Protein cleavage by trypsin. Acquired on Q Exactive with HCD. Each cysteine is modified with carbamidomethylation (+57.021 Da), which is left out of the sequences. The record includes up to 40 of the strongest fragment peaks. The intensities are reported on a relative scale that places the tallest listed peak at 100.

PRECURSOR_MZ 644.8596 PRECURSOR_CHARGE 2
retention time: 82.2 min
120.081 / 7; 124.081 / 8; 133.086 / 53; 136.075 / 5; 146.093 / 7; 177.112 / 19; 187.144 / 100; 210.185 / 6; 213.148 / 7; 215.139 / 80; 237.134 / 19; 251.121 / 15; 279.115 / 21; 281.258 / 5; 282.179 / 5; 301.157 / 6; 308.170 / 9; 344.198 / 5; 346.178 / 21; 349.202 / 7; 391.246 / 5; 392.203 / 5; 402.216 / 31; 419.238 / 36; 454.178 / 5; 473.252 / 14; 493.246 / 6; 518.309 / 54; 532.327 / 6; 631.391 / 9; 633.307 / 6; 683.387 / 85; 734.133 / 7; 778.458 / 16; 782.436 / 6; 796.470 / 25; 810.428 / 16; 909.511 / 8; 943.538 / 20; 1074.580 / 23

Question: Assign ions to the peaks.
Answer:
402.216 y3 +HVF
473.252 y4 +A
683.387 y6 +PL
796.470 y7 +L
943.538 y8 +F
1074.580 y9 +M
215.139 b2 +TL
346.178 b3 +M
493.246 b4 +F
187.144 a2
237.134 internal HV
251.121 internal MF-CO
279.115 internal MF
282.179 internal PLA
308.170 internal AHV
392.203 internal LMF
419.238 internal PLAH
518.309 internal PLAHV
120.081 immonium F

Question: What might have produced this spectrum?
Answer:
- TLMFLPLAHVF [99%]

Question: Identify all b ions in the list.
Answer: b2, b3 and b4.

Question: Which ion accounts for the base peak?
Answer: Assignment for m/z 187.144: a2, i.e. the first 2 residues (TL), charge 1+, minus CO.

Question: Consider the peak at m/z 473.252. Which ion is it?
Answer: That peak, m/z 473.252, is y4: the last 4 residues (AHVF), charge 1+.

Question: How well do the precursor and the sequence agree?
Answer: The error is -0.2 ppm, given a calculated m/z of 644.8598.